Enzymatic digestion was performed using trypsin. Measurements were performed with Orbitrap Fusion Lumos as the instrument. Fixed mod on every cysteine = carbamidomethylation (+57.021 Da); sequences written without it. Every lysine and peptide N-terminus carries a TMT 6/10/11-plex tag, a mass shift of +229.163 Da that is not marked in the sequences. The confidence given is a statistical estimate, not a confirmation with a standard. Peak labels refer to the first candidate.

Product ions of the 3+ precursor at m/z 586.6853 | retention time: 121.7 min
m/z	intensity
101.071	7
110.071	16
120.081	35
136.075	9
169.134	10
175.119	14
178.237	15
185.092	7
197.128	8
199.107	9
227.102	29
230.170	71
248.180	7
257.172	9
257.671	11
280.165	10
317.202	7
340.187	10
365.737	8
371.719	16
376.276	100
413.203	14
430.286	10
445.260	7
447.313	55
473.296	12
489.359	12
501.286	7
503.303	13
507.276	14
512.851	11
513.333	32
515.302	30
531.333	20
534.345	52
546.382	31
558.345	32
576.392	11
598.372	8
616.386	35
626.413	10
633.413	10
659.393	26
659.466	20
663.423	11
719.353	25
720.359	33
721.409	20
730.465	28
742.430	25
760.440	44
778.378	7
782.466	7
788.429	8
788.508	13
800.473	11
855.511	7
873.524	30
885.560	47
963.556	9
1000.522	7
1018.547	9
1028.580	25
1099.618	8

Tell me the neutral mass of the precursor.
In daltons, 1757.034, from (m/z − 1.00728) × 3.

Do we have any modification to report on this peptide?
Modifications to report: none.

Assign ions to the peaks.
376.276 y(1), 447.313 y(2), 534.345 y(3), 633.413 y(4), 730.465 y(5), 365.737 y(5)++, 317.202 b(1), 503.303 b(3), 616.386 b(4), 800.473 b(6), 1028.580 b(8), 430.286 y(2)-NH3, 598.372 b(4)-H2O, 782.466 b(6)-H2O, 413.203 int(PSLD), 230.170 whole tag

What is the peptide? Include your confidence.
SVSLPSLDPVSAK (confidence 0.99)
Probable second peptide in the scan: STLQTLPEIVAK, 3+, precursor 586.70. Ions: 531.333 b(3), 546.382 y(3), 659.393 b(4), 659.466 y(4), 760.440 b(5), 788.508 y(5), 873.524 b(6), 885.560 y(6), 1099.618 b(8)